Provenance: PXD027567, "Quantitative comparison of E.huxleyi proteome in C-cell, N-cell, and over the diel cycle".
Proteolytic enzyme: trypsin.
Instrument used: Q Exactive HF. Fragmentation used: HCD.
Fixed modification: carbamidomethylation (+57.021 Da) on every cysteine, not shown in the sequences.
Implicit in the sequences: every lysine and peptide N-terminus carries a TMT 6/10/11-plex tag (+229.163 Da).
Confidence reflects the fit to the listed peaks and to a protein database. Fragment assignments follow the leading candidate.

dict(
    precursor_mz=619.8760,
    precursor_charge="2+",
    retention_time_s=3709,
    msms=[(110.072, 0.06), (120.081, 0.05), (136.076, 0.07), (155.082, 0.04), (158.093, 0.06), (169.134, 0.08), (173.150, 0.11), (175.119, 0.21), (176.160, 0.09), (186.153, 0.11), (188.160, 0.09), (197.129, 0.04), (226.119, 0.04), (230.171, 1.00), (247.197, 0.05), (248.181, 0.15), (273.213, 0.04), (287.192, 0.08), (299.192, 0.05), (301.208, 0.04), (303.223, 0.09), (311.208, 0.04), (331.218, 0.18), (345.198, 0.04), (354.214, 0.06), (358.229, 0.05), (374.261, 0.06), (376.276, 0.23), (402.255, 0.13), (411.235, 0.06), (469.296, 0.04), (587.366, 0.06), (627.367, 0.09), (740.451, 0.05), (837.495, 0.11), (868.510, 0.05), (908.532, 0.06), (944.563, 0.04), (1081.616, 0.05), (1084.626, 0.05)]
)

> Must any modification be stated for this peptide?
Modifications to report: none.

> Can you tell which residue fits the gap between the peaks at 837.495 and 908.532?
The match is alanine (A): gap 71.037, residue mass 71.037.

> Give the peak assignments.
175.119 y1 | 837.495 y9 | 908.532 y10 | 331.218 b1 | 402.255 b2 | 627.367 b5 | 740.451 b6 | 868.510 b8 | 158.093 y1-NH3 | 354.214 y3-NH3 | 411.235 y4-NH3 | 303.223 a1 | 374.261 a2 | 226.119 internal-PAG | 230.171 cleaved tag

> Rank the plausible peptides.
- TAPAGLAGPVR (0.99)

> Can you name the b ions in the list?
b1, b2, b5, b6 and b8.

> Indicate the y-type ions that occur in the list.
y1, y9 and y10.